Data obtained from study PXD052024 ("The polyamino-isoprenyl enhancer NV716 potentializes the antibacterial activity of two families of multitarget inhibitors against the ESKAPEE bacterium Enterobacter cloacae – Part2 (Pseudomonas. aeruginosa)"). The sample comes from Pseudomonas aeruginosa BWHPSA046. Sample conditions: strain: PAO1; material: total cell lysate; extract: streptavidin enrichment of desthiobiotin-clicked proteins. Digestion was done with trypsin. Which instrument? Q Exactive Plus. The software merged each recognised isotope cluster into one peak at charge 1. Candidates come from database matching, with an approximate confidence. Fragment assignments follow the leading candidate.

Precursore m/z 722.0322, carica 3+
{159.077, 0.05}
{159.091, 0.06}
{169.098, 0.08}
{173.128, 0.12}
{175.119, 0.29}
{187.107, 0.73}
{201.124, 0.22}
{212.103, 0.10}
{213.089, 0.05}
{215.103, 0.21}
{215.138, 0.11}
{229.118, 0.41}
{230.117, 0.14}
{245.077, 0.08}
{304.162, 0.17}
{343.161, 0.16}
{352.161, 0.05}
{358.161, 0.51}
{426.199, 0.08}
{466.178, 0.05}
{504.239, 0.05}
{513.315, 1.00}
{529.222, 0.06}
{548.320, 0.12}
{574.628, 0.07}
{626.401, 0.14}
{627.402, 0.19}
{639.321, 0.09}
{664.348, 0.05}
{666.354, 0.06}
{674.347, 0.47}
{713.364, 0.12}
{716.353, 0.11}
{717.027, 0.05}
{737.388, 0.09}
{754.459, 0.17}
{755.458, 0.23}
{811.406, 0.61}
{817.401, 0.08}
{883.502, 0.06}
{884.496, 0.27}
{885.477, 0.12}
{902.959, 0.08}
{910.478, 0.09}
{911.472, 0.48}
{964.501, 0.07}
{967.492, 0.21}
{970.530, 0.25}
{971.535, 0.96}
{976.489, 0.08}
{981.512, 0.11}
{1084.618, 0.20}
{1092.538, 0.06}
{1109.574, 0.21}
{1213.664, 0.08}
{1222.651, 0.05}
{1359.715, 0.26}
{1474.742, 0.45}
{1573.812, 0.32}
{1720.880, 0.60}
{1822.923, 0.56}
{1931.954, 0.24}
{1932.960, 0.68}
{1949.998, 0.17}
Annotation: 175.119 = y1+; 304.162 = y2+; 504.239 = y4+; 674.347 = y6+; 811.406 = y7+; 910.478 = y8+; 981.512 = y9+; 1109.574 = y10+; 1222.651 = y11+; 1359.715 = y12+; 1474.742 = y13+; 1573.812 = y14+; 1720.880 = y15+; 911.472 = y16++; 1949.998 = y17+; 215.103 = b2+; 343.161 = b3+; 1092.538 = y10-NH3+; 902.959 = y16-NH3++; 1932.960 = y17-NH3+; 426.199 = b4-H2O+; 187.107 = a2+; 716.353 = prec-NH3+++; 352.161 = internal VDH
Peptide candidates:
#1 DVQTFVDHIQAVHGIAEER 0.99
Mass error: +1.8 ppm | Intensity explained: 46% | Order taken from the database: D1-V2, G14-I15, A16-E17